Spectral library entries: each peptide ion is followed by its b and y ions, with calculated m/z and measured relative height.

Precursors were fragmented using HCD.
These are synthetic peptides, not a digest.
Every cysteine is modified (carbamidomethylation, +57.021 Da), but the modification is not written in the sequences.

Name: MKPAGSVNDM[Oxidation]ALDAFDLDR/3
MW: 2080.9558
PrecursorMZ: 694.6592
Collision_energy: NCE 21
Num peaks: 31
175.119 6 y1
260.143 22 b2
290.146 4 y2
333.166 4 y5²⁺
403.230 7 y3
450.716 6 b9²⁺
482.740 9 y8²⁺
518.257 24 y4
524.234 15 b10²⁺
559.752 30 b11²⁺
572.286 2 b6
591.777 6 y10²⁺
616.294 22 b12²⁺
649.290 4 y11²⁺
665.325 48 y5
671.354 6 b7
673.808 43 b13²⁺
706.312 4 y12²⁺
709.326 17 b14²⁺
736.362 37 y6
782.860 4 b15²⁺
785.397 4 b8
827.872 2 y15²⁺
840.374 6 b16²⁺
851.389 100 y7
900.424 6 b9
911.917 43 y17²⁺
964.473 26 y8
1035.510 11 y9
1047.460 4 b10
1118.497 11 b11

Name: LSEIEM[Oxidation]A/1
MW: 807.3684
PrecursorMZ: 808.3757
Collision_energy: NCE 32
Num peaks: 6
201.123 15 b2
237.090 79 y2
330.166 100 b3
366.133 59 y3
443.250 17 b4
572.293 12 b5

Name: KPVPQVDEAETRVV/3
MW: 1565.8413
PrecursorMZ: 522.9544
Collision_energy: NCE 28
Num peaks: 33
118.086 14 y1
217.155 7 y2
226.155 16 b2
275.671 15 b5²⁺
302.177 3 y5²⁺
325.223 58 b3
337.695 8 y6²⁺
373.256 11 y3
382.719 16 b7²⁺
402.217 3 y7²⁺
422.276 4 b4
447.240 24 b8²⁺
474.303 74 y4
482.759 21 b9²⁺
509.264 1 y9²⁺
547.280 7 b10²⁺
550.335 68 b5
597.804 1 b11²⁺
603.346 100 y5
621.820 26 y11²⁺
649.403 32 b6
671.354 4 y12²⁺
674.383 72 y6
675.854 16 b12²⁺
719.880 1 y13²⁺
725.388 16 b13²⁺
764.430 30 b7
803.426 34 y7
893.473 26 b8
918.453 37 y8
964.510 11 b9
1017.521 6 y9
1093.552 1 b10

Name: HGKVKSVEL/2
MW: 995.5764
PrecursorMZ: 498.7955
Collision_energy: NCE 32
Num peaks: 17
132.102 12 y1
195.088 41 b2
261.145 10 y2
275.677 10 b5²⁺
319.193 10 b6²⁺
323.183 14 b3
368.727 37 b7²⁺
422.251 18 b4
433.248 100 b8²⁺
550.346 14 b5
575.340 8 y5
637.378 9 b6
674.408 8 y6
736.446 24 b7
802.503 14 y7
859.525 35 y8
865.489 6 b8

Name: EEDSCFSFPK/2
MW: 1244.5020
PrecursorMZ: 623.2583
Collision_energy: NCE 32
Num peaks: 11
147.113 15 y1
244.166 100 y2
259.092 8 b2
391.234 28 y3
393.186 5 y6²⁺
478.266 29 y4
625.334 41 y5
785.365 32 y6
872.397 24 y7
987.424 37 y8
1116.467 3 y9

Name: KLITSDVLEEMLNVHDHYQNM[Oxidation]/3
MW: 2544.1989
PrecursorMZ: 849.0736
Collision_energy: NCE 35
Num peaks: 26
166.053 86 y1
242.186 44 b2
280.096 100 y2
355.270 58 b3
408.155 17 y3
435.768 6 b8²⁺
456.318 22 b4
500.290 8 b9²⁺
543.350 8 b5
564.811 11 b10²⁺
571.218 14 y4
658.377 31 b6
708.277 19 y5
757.445 58 b7
823.304 14 y6
870.529 42 b8
919.472 8 b16²⁺
960.363 28 y7
988.001 11 b17²⁺
999.572 33 b9
1059.431 8 y8
1069.533 6 b18²⁺
1128.615 39 b10
1173.474 19 y9
1259.655 14 b11
1286.558 6 y10

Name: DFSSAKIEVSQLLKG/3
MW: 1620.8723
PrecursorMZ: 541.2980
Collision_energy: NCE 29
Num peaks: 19
204.134 13 y2
263.103 19 b2
317.218 6 y3
323.200 2 y6²⁺
350.135 3 b3
430.302 6 y4
532.767 1 b10²⁺
557.845 5 y10²⁺
558.361 5 y5
593.364 6 y11²⁺
636.880 18 y12²⁺
645.393 11 y6
680.396 100 y13²⁺
744.461 6 y7
749.383 2 b7
873.504 6 y8
878.425 5 b8
977.494 1 b9
986.588 5 y9

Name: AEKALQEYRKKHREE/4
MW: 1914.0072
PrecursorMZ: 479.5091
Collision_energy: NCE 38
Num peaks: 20
148.060 42 y1
201.087 18 b2
285.635 7 y4²⁺
382.544 15 y8³⁺
400.219 10 b4
433.204 12 y3
491.781 6 y7²⁺
505.939 14 y11³⁺
529.618 16 y12³⁺
570.263 16 y4
572.316 33 y13³⁺
573.312 61 y8²⁺
609.336 13 b10²⁺
615.331 7 y14³⁺
637.834 58 y9²⁺
698.358 12 y5
701.863 87 y10²⁺
758.405 60 y11²⁺
793.924 100 y12²⁺
826.453 7 y6

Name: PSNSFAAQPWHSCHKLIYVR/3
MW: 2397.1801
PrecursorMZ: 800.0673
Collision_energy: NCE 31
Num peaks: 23
175.119 18 y1
185.092 32 b2
299.135 8 b3
386.167 22 b4
437.251 17 y3
550.335 7 y4
588.321 5 y9²⁺
604.273 7 b6
656.851 17 y10²⁺
663.419 13 y5
798.417 100 y12²⁺
803.368 15 b8
897.965 40 y14²⁺
928.573 7 y7
933.483 57 y15²⁺
1007.017 30 y16²⁺
1050.533 21 y17²⁺
1088.603 8 y8
1107.555 24 y18²⁺
1151.071 28 y19²⁺
1175.635 22 y9
1312.694 8 y10
1595.826 14 y12

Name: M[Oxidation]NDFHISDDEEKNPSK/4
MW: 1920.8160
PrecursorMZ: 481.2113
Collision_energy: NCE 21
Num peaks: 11
331.124 12 b5²⁺
351.693 25 y6²⁺
377.113 12 b3
466.888 12 y12³⁺
473.727 25 y8²⁺
515.911 100 y13³⁺
546.209 12 b9²⁺
554.253 38 y14³⁺
574.757 50 y10²⁺
592.267 62 y15³⁺
631.299 25 y11²⁺

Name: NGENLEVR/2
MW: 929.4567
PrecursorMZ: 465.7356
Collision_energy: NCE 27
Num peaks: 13
172.072 32 b2
175.119 20 y1
274.187 44 y2
301.114 30 b3
315.682 4 y5²⁺
403.230 56 y3
408.714 1 y7²⁺
415.157 4 b4
516.314 33 y4
528.241 3 b5
630.357 100 y5
759.400 32 y6
816.421 34 y7